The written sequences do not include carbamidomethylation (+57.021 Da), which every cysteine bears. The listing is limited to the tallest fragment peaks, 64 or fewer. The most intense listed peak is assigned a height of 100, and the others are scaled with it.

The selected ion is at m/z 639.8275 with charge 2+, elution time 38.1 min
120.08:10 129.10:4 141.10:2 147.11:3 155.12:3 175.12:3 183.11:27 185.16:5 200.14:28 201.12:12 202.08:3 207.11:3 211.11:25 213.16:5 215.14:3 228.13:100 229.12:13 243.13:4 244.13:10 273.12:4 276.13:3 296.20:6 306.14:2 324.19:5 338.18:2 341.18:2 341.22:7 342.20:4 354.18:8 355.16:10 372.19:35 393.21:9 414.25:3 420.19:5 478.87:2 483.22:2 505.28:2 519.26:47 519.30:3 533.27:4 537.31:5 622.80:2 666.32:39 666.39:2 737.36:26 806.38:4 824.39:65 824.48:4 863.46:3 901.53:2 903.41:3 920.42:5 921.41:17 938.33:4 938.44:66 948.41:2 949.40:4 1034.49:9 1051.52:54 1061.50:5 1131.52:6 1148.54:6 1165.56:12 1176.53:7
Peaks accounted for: 147.11 y1+ +K; 244.13 y2+ +D[Dehydrated]; 372.19 y3+ +Q; 519.26 y4+ +F; 666.32 y5+ +F; 737.36 y6+ +A; 824.39 y7+ +S; 938.44 y8+ +N; 1051.52 y9+ +L; 1165.56 y10+ +N; 228.13 b2+ +LN; 341.22 b3+ +L; 129.10 y1-H2O+; 354.18 y3-H2O+; 355.16 y3-NH3+; 806.38 y7-H2O+; 920.42 y8-H2O+; 921.41 y8-NH3+; 1034.49 y9-NH3+; 1148.54 y10-NH3+; 211.11 b2-NH3+; 324.19 b3-NH3+; 200.14 a2+; 202.08 internal-NS; 273.12 internal-NSA; 276.13 internal-FQ; 306.14 internal-SAF; 420.19 internal-NSAF; 120.08 imm. F
Peptide: LNLNSAFFQD[Dehydrated]K (90%)
Modified residues: dehydration on D10; Chemical formula: C59H87N15O17; Monoisotopic mass: 1277.6404 Da; Intensity explained: 78%; Backbone bonds with an ion: 10 of 10; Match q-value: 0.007; Protein match: Hypothetical lipoprotein (Fjoh_0823, A5FLQ8); Protein positions: 224-234; Order taken from the database: none

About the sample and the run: The sample derives from Flavobacterium johnsoniae UW101. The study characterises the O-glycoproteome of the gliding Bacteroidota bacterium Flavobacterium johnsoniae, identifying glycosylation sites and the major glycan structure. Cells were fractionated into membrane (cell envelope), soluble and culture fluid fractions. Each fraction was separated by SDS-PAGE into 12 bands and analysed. Sample conditions: strain: UW101; extract: SDS-PAGE gel bands, trypsin digest. Digestion: trypsin. For these measurements the instrument was Orbitrap Fusion Lumos.